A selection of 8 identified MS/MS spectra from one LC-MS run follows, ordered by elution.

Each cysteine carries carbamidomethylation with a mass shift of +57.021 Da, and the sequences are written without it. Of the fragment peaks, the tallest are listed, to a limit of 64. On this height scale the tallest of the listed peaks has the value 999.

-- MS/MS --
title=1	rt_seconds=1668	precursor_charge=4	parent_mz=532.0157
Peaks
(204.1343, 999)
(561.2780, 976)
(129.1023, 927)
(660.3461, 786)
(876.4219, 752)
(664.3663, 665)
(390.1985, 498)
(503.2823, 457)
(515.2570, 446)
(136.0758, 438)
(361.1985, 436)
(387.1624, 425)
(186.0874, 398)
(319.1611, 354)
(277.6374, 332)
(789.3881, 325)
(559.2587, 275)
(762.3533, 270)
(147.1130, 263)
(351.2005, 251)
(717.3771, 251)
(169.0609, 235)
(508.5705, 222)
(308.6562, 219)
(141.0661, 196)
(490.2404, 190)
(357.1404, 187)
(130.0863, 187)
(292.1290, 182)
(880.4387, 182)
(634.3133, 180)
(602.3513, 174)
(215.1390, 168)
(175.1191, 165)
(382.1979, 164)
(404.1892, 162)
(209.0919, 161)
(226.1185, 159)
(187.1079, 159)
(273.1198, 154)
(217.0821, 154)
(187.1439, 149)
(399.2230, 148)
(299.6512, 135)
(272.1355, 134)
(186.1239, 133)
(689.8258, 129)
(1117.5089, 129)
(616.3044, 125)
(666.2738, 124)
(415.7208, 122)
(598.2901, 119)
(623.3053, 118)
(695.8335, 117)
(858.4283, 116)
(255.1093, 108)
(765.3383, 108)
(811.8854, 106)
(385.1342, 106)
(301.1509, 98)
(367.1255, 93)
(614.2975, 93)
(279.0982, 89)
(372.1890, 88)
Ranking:
1. RDDKTLESGDKYDVIADGK - firm, 99%
Ion assignments: 129.1023 = y1-H2O, 130.0863 = y1-NH3, 136.0758 = immonium Y, 147.1130 = y1, 186.1239 = y2-H2O, 187.1079 = y2-NH3, 187.1439 = int TL-CO, 204.1343 = y2, 215.1390 = int TL, 217.0821 = int ES, 255.1093 = b2-NH3, 272.1355 = b2, 279.0982 = int YD, 299.6512 = b5-H2O++, 301.1509 = y3-H2O, 308.6562 = b5++, 319.1611 = y3, 372.1890 = y4-H2O, 387.1624 = b3, 390.1985 = y4, 399.2230 = int DVIA, 503.2823 = y5, 508.5705 = b13+++, 515.2570 = b4, 559.2587 = b10++, 598.2901 = b5-H2O, 602.3513 = y6, 614.2975 = b11-H2O++, 616.3044 = b5, 623.3053 = b11++, 634.3133 = y12++, 689.8258 = y13-H2O++, 695.8335 = b12-H2O++, 717.3771 = y7, 762.3533 = b13++, 811.8854 = b14++, 858.4283 = b7, 880.4387 = y8, 1117.5089 = b10

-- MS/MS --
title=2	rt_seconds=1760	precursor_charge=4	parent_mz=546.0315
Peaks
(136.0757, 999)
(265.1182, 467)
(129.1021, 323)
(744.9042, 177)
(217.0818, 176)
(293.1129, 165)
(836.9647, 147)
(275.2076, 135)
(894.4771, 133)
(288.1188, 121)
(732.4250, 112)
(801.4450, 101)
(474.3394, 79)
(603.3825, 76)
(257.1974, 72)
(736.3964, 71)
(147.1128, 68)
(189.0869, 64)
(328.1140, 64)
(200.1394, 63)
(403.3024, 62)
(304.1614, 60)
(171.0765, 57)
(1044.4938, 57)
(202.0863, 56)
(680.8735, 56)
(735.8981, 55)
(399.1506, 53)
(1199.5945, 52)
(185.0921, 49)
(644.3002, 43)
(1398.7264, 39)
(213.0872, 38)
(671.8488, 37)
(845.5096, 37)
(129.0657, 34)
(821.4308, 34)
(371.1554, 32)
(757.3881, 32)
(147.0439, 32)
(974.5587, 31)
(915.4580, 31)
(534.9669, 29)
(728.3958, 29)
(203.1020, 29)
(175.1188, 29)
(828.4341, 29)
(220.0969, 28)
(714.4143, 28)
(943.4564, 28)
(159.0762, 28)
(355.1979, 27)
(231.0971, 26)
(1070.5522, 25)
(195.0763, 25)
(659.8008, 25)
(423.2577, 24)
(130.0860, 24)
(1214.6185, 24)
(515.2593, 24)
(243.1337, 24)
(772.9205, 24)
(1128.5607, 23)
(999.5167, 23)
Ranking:
1. YETDAIQRTEELEEAKKK - firm, 99%
Ion assignments: 129.1021 = y1-H2O, 130.0860 = y1-NH3, 136.0757 = immonium Y, 147.1128 = y1, 189.0869 = int TD-CO, 200.1394 = int AK, 203.1020 = int ET-CO, 213.0872 = int ET-H2O, 217.0818 = int TD, 231.0971 = int ET, 243.1337 = int EL, 257.1974 = y2-H2O, 265.1182 = a2, 275.2076 = y2, 288.1188 = int TDA, 293.1129 = b2, 403.3024 = y3, 423.2577 = y7++, 474.3394 = y4, 515.2593 = int QRTE, 603.3825 = y5, 659.8008 = b11-H2O++, 680.8735 = y11++, 714.4143 = y6-H2O, 732.4250 = y6, 735.8981 = y12-H2O++, 736.3964 = y12-NH3++, 744.9042 = y12++, 801.4450 = y13++, 836.9647 = y14++, 845.5096 = y7, 894.4771 = y15++, 974.5587 = y8

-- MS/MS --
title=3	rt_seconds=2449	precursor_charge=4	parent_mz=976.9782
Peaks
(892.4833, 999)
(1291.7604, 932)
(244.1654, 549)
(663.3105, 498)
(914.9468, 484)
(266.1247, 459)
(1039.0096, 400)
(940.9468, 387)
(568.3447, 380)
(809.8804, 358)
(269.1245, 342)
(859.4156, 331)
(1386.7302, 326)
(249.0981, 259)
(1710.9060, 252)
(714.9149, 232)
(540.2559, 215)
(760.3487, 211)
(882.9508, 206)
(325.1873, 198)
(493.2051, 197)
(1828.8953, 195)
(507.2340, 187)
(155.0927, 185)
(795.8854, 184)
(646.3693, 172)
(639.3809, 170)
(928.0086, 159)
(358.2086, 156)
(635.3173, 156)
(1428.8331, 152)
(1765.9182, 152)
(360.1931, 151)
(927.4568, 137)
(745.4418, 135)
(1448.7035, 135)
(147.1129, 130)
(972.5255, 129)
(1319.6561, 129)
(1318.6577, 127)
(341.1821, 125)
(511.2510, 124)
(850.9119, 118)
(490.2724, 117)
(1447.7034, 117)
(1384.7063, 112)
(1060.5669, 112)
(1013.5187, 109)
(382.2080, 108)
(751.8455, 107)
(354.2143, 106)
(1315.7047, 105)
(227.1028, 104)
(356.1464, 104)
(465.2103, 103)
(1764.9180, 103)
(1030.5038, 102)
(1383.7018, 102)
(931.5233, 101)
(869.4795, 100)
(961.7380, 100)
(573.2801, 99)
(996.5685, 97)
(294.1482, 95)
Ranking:
1. HQGTVTEDKNNASHVVYPVPGNLEEEEWVRPVM(ox)K - good, 90%
Ion assignments: 147.1129 = y1, 249.0981 = b2-NH3, 266.1247 = b2, 269.1245 = int PGN, 294.1482 = y2, 360.1931 = int VYP, 382.2080 = int PGNL, 490.2724 = y4, 507.2340 = b14+++, 511.2510 = int PGNLE, 540.2559 = b15+++, 573.2801 = b16+++, 646.3693 = y5, 745.4418 = y6, 751.8455 = b14-NH3++, 760.3487 = b14++, 809.8804 = b15++, 850.9119 = b16-NH3++, 859.4156 = b16++, 882.9508 = y15-CH4SO++, 914.9468 = y15++, 931.5233 = y7, 940.9468 = b17++, 996.5685 = y8-CH4SO, 1030.5038 = b19-NH3++, 1039.0096 = b19++, 1060.5669 = y8, 1318.6577 = y10, 1319.6561 = y10 iso1, 1447.7034 = y11, 1448.7035 = y11 iso1, 1828.8953 = y15

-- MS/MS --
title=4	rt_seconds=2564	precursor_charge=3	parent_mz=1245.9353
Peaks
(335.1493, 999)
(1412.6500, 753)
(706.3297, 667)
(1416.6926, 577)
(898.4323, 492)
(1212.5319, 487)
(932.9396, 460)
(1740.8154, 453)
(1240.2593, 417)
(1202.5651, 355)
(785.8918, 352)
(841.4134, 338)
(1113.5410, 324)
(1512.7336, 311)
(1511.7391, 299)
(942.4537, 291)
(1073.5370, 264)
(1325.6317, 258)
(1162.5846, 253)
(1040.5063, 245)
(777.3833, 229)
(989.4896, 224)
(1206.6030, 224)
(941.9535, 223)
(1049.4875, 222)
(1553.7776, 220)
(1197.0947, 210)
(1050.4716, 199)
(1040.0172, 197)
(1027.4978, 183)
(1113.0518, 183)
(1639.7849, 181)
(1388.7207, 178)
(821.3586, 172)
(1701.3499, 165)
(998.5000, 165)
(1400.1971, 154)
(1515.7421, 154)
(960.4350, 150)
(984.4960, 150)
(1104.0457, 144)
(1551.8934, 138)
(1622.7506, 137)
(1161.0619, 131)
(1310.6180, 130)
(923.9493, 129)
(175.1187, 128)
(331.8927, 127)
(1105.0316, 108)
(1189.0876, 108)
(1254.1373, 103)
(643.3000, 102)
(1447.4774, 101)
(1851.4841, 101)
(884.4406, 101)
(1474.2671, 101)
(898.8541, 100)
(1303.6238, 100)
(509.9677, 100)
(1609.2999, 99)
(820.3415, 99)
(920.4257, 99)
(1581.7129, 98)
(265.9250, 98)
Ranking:
1. ATTEDRNTALETLHQNSITQVSIYEVDKQDCR - firm, 99%
Ion assignments: 175.1187 = y1, 335.1493 = y2, 643.3000 = b12-H2O++, 706.3297 = y5, 777.3833 = b14++, 821.3586 = y6, 841.4134 = b15++, 898.4323 = b16++, 920.4257 = y7, 932.9396 = b17-H2O++, 941.9535 = b17++, 942.4537 = b17++ iso1, 960.4350 = b9, 989.4896 = b18-H2O++, 998.5000 = b18++, 1040.0172 = b19-H2O++, 1040.5063 = b19-NH3++, 1049.4875 = y8, 1073.5370 = b10, 1104.0457 = b20-H2O++, 1113.0518 = b20++, 1162.5846 = b21++, 1197.0947 = b22-H2O++, 1202.5651 = b11, 1212.5319 = y9, 1240.2593 = precursor-NH3+++, 1254.1373 = b23-NH3++, 1303.6238 = b12, 1325.6317 = y10, 1400.1971 = b25-NH3++, 1412.6500 = y11, 1416.6926 = b13, 1511.7391 = y12, 1512.7336 = y12 iso1, 1515.7421 = b27++, 1553.7776 = b14, 1622.7506 = y13-NH3, 1639.7849 = y13, 1701.3499 = b30++, 1740.8154 = y14

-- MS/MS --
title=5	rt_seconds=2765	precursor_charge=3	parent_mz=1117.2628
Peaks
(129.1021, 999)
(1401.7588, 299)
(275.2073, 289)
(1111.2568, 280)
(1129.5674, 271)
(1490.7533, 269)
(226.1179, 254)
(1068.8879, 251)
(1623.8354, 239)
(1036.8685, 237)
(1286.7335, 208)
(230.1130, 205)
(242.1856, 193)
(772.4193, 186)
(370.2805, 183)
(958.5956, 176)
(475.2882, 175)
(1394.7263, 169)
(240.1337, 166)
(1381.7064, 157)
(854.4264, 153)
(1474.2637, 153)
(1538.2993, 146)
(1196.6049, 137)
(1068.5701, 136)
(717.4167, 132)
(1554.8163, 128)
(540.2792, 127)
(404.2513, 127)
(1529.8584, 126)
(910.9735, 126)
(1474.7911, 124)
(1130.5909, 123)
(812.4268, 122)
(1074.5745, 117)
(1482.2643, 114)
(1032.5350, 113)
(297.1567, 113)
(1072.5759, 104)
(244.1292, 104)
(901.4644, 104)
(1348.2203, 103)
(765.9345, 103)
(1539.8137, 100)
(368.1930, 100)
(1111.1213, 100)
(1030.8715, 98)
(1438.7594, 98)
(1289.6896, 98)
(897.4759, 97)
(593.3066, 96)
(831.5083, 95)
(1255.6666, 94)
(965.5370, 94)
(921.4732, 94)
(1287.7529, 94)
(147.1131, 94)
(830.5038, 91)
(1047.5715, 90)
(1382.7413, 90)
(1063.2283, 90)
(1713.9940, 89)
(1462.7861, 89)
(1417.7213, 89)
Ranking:
1. KLKGTEDELDKYSEALKDAQEKLELAEKK - firm, 99%
Ion assignments: 129.1021 = y1-H2O, 147.1131 = y1, 242.1856 = b2, 244.1292 = int DK, 275.2073 = y2, 370.2805 = b3, 404.2513 = y3, 475.2882 = y4, 717.4167 = y6, 772.4193 = b7, 830.5038 = y7, 831.5083 = y7 iso1, 854.4264 = b15++, 901.4644 = b8, 910.9735 = b16++, 958.5956 = y8, 965.5370 = y17++, 1032.5350 = b18++, 1036.8685 = y27+++, 1111.1213 = y19++, 1111.2568 = precursor-H2O+++, 1129.5674 = b10, 1196.6049 = b21++, 1286.7335 = y11, 1289.6896 = y22++, 1381.7064 = b24++, 1401.7588 = y12, 1482.2643 = y26-NH3++, 1490.7533 = y26++, 1529.8584 = y13, 1538.2993 = b27++, 1554.8163 = y27++, 1713.9940 = y15

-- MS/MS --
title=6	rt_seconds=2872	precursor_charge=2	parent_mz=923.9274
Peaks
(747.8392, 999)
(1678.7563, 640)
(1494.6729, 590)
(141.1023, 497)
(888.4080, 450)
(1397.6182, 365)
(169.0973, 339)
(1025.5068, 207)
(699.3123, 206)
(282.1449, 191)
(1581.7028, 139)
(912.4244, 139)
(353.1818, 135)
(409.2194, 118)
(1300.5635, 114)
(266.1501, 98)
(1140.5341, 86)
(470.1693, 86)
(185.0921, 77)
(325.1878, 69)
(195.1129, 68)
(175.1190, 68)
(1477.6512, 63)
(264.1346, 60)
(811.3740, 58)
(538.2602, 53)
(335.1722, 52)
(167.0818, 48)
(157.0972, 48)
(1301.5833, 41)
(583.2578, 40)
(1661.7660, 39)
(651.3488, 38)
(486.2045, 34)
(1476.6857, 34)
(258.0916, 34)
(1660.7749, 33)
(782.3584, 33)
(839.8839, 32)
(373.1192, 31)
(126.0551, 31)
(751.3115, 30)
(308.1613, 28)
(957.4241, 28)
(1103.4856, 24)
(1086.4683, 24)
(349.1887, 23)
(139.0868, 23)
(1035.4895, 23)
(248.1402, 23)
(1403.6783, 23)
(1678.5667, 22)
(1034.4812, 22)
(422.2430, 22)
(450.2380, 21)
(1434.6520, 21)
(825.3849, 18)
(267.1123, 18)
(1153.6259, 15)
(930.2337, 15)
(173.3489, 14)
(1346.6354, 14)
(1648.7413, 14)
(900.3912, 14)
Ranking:
1. APPSPPCDITCLESFR - firm, 99%
Ion assignments: 141.1023 = a2, 157.0972 = int PS-CO, 167.0818 = int PS-H2O, 169.0973 = b2, 175.1190 = y1, 185.0921 = int PS, 195.1129 = int PP, 248.1402 = b3-H2O, 258.0916 = int PC, 264.1346 = int PPS-H2O, 266.1501 = b3, 282.1449 = int PPS, 325.1878 = a4, 335.1722 = b4-H2O, 353.1818 = b4, 373.1192 = int PCD, 409.2194 = y3, 422.2430 = a5, 450.2380 = b5, 470.1693 = int PPCD, 486.2045 = int PCDI, 538.2602 = y4, 583.2578 = int PPCDI, 651.3488 = y5, 699.3123 = y11++, 747.8392 = y12++, 811.3740 = y6, 839.8839 = y14++, 888.4080 = y15++, 912.4244 = y7, 1025.5068 = y8, 1140.5341 = y9, 1300.5635 = y10, 1397.6182 = y11, 1477.6512 = y12-NH3, 1494.6729 = y12, 1581.7028 = y13, 1678.7563 = y14

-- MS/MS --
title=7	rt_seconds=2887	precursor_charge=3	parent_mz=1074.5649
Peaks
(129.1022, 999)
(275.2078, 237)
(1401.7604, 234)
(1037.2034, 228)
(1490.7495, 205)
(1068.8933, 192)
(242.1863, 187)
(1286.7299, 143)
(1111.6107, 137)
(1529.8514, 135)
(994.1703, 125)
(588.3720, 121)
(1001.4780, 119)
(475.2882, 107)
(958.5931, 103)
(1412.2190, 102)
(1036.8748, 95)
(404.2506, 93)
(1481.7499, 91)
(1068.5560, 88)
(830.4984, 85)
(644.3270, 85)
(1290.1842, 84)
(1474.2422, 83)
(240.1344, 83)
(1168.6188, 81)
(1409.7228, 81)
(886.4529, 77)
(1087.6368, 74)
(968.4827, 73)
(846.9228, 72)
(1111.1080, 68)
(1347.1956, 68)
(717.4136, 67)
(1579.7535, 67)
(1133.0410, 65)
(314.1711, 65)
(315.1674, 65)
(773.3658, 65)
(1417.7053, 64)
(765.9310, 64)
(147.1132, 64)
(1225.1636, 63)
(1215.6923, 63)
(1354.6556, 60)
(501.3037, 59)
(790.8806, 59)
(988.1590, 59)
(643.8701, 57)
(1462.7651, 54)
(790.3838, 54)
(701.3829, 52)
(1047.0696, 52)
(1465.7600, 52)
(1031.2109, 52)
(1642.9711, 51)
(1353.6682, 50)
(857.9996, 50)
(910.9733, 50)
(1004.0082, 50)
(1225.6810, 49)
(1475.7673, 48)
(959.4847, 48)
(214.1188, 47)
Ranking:
1. LKGTEDELDKYSEALKDAQEKLELAEKK - firm, 99%
Ion assignments: 129.1022 = y1-H2O, 147.1132 = y1, 242.1863 = b2, 275.2078 = y2, 314.1711 = int EAL, 315.1674 = int KDA, 404.2506 = y3, 475.2882 = y4, 588.3720 = y5, 643.8701 = y11++, 644.3270 = b6, 701.3829 = y12++, 717.4136 = y6, 773.3658 = b7, 790.3838 = b14++, 790.8806 = b14++ iso1, 830.4984 = y7, 846.9228 = b15++, 886.4529 = b8, 910.9733 = b16++, 958.5931 = y8, 959.4847 = b17-H2O++, 968.4827 = b17++, 994.1703 = y26+++, 1001.4780 = b9, 1004.0082 = b18++, 1036.8748 = y27+++, 1037.2034 = y27+++ iso1, 1047.0696 = y18++, 1068.5560 = precursor-H2O+++, 1068.8933 = precursor-NH3+++, 1087.6368 = y9, 1111.1080 = y19++, 1111.6107 = y19++ iso1, 1168.6188 = y20++, 1215.6923 = y10, 1225.1636 = y21++, 1286.7299 = y11, 1347.1956 = y23++, 1401.7604 = y12, 1409.7228 = b25++, 1474.2422 = b26++, 1481.7499 = y26-H2O++, 1490.7495 = y26++, 1529.8514 = y13, 1579.7535 = b14

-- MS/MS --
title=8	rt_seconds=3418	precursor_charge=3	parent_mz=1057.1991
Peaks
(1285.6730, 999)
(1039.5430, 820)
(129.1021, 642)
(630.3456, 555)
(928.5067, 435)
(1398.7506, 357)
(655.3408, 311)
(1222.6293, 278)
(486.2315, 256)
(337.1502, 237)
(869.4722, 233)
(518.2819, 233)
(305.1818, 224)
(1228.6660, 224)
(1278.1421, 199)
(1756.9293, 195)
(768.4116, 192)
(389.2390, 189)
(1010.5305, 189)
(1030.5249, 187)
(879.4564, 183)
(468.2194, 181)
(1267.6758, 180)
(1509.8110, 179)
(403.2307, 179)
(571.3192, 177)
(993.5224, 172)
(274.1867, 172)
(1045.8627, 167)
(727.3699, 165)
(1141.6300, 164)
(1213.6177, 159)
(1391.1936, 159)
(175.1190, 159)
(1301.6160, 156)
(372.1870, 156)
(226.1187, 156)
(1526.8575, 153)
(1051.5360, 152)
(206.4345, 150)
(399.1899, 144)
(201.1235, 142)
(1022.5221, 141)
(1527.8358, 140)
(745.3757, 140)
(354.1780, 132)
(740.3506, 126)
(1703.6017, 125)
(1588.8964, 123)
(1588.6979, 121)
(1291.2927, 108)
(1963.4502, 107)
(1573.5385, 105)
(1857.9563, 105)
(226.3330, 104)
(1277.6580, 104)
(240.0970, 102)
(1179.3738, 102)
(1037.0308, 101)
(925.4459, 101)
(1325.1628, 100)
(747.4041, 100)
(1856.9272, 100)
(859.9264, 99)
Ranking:
1. ENKNLQEEISDLTEQLGSSGKTIHELEK - good, 90%
Ion assignments: 129.1021 = y1-H2O, 354.1780 = b3-H2O, 372.1870 = b3, 389.2390 = y3, 468.2194 = b4-H2O, 486.2315 = b4, 518.2819 = y4, 571.3192 = y10++, 655.3408 = y5, 727.3699 = b6, 768.4116 = y6, 869.4722 = y7, 1051.5360 = precursor-NH3+++, 1141.6300 = y10, 1213.6177 = y22-NH3++, 1228.6660 = y11, 1267.6758 = y12-H2O, 1285.6730 = y12, 1391.1936 = b25++, 1398.7506 = y13, 1509.8110 = y14-NH3, 1756.9293 = y16

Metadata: The sample was obtained from Homo sapiens. The enzyme used for digestion was trypsin. Fragmented using HCD.